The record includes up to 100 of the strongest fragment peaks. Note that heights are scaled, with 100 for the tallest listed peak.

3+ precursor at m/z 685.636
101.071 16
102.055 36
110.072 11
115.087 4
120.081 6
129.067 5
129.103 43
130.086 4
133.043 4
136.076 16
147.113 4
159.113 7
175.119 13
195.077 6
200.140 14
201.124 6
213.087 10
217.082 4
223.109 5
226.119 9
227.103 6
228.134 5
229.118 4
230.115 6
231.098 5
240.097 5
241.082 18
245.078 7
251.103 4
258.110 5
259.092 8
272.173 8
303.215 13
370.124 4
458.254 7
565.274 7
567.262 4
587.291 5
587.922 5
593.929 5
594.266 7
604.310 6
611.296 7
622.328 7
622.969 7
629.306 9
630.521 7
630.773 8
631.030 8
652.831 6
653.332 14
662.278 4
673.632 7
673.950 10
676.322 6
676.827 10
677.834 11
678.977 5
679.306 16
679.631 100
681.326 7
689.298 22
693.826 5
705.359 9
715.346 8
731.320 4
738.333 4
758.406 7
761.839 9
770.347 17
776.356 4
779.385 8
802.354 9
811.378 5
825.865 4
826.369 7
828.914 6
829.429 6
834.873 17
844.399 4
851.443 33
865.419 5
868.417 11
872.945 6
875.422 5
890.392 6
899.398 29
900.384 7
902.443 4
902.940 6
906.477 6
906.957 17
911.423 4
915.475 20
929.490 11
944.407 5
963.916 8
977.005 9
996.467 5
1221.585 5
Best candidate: QEEEH[+15.9949]EQREEQEWPR
How sure: 90%
Mods: oxidation on H5; Explained intensity: 38%; Bond coverage: 13 of 14; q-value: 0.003; Order taken from the database: R8-E9
Fragment matches: 175.119 (y1) | 272.173 (y2) | 458.254 (y3) | 587.291 (y4) | 715.346 (y5) | 844.399 (y6) | 565.274 (y8++) | 629.306 (y9++) | 693.826 (y10++) | 770.347 (y11++) | 834.873 (y12++) | 899.398 (y13++) | 963.916 (y14++) | 258.110 (b2) | 761.839 (y11-NH3++) | 825.865 (y12-H2O++) | 890.392 (y13-H2O++) | 240.097 (b2-H2O) | 241.082 (b2-NH3) | 370.124 (b3-NH3) | 101.071 (a1) | 230.115 (a2) | 679.631 (parent-H2O+++) | 567.262 (internal H[+15.9949]EQR) | 102.055 (immonium E) | 110.072 (immonium H) | 826.369 (y12-H2O++ iso1)

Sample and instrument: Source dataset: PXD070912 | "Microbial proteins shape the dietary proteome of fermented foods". Sample details: material: tempeh; extract: SDS lysate, S-Trap tryptic peptides. Proteolysis: trypsin. Data were collected with HCD fragmentation on Orbitrap Exploris 480.